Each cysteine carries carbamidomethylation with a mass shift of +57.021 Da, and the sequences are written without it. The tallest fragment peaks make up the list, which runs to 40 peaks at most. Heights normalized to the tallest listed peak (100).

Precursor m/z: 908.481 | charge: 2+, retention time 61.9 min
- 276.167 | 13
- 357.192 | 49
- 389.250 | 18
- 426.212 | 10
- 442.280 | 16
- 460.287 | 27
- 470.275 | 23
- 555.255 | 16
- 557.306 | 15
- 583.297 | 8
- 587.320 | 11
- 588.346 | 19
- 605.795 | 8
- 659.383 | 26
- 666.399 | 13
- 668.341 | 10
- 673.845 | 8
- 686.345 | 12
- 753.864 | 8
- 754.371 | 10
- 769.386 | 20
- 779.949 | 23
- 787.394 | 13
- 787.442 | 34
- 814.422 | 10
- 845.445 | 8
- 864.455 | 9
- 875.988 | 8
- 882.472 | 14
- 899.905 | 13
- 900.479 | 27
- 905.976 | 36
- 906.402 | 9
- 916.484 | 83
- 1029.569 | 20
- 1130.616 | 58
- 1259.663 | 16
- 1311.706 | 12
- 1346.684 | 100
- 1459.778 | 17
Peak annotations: 276.167 = y2 +TR | 389.250 = y3 +I | 460.287 = y4 +A | 588.346 = y5 +Q | 659.383 = y6 +A | 787.442 = y7 +Q | 916.484 = y8 +E | 1029.569 = y9 +I | 1130.616 = y10 +T | 1259.663 = y11 +E | 1346.684 = y12 +S | 673.845 = y12++ | 1459.778 = y13 +I | 357.192 = b3 +LGW | 470.275 = b4 +I | 557.306 = b5 +S | 686.345 = b6 +E | 787.394 = b7 +T | 900.479 = b8 +I | 442.280 = y4-H2O | 814.422 = y14-H2O++ | 668.341 = b6-H2O | 769.386 = b7-H2O | 882.472 = b8-H2O
Top hit: LGWISETIEQAQAITR
Assignment confidence: high
Other possibilities: none close
Mods: none
Calculated monoisotopic mass: 1814.9527 Da
Explained intensity: 77%
Bonds covered: 12 of 15
Measured neutral mass: 1814.947 Da
Order taken from the database: L1-W3, T15-R16

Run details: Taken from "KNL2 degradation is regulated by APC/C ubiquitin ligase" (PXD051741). The origin of the sample is Arabidopsis thaliana. Sample details: extract: IgG bead affinity purification, in-gel tryptic digest. The enzyme used for digestion was trypsin. The instrument was maXis.